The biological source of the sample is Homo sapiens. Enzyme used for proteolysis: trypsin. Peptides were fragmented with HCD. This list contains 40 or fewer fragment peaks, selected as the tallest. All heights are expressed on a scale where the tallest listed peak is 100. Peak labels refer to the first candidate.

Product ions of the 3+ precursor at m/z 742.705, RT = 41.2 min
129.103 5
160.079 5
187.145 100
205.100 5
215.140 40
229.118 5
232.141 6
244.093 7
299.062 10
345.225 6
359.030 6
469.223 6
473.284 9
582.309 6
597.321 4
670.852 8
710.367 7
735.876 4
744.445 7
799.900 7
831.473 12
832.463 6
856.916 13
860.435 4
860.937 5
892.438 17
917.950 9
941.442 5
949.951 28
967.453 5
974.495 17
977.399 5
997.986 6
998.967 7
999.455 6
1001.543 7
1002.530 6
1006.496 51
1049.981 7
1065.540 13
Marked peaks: 232.141 -> y2 +GR, 345.225 -> y3 +L, 473.284 -> y4 +Q, 744.445 -> y7 +GTI, 831.473 -> y8 +S, 1065.540 -> y10 +SM(ox), 597.321 -> y11++ +K, 670.852 -> y12++ +F, 799.900 -> y14++ +EE, 856.916 -> y15++ +N, 892.438 -> y16++ +A, 949.951 -> y17++ +D, 1006.496 -> y18++ +L, 215.140 -> b2 +TI, 941.442 -> b17++, 997.986 -> b18++ +L, 1001.543 -> y10-CH4SO, 860.435 -> y16-CH4SO++, 917.950 -> y17-CH4SO++, 974.495 -> y18-CH4SO++, 187.145 -> a2, 229.118 -> internal LD, 244.093 -> internal NE, 860.937 -> y16-CH4SO++ isotope
Potential peptides: {"TILDANEEFKSM(ox)SGTIQLGR": "99%"}
Mods: oxidation on M12
Calculated mass: 2225.0998 Da
Matched intensity: 80%
Bond coverage: 13 of 19
Protein match: Vesicle transport protein SEC20 (BNIP1, Q12981)
Organism: Homo sapiens
Residues whose order the peaks leave open: T1-I2, S11-M12, G14-I16, G19-R20
Probable second peptide in the scan: MTDTERDQIDQDAQIFM(ox)R, charge 3, m/z 743.67; its peaks: 469.223 -> y3, 582.309 -> y4, 710.367 -> y5, 977.399 -> b8